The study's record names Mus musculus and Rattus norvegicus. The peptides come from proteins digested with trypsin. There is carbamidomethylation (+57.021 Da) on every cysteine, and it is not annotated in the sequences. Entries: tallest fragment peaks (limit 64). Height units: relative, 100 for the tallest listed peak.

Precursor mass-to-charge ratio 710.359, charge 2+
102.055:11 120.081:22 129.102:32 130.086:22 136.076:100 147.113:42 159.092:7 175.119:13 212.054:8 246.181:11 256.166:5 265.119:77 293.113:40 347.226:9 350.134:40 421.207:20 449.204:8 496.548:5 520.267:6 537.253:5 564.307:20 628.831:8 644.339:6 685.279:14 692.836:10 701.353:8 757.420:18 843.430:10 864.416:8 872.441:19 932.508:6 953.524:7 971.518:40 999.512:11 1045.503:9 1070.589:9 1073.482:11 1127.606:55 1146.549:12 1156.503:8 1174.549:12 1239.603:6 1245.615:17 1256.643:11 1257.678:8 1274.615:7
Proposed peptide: YEGVVDIFQTVK + a sodium ion in place of a proton (+21.982 Da) (site open) (confidence 0.90)
Neutral mass: 1418.703 Da
What each peak is: imm. Y at 136.076, a2 at 265.119, y10 at 1127.606, y1 at 147.113, b2 at 293.113, b3 at 350.134, y8 at 971.518, y1-H2O at 129.102, y1-NH3 at 130.086, imm. F at 120.081, y10²⁺ at 564.307, a4 at 421.207, y7 at 872.441, b6 at 685.279, b10 at 1174.549, a10 at 1146.549, y2 at 246.181, b9 at 1073.482, y11 at 1256.643, imm. E at 102.055, y9 at 1070.589, y3 at 347.226, b4 at 449.204, y11²⁺ at 628.831, precursor-H2O²⁺ at 701.353, int. GVV at 256.166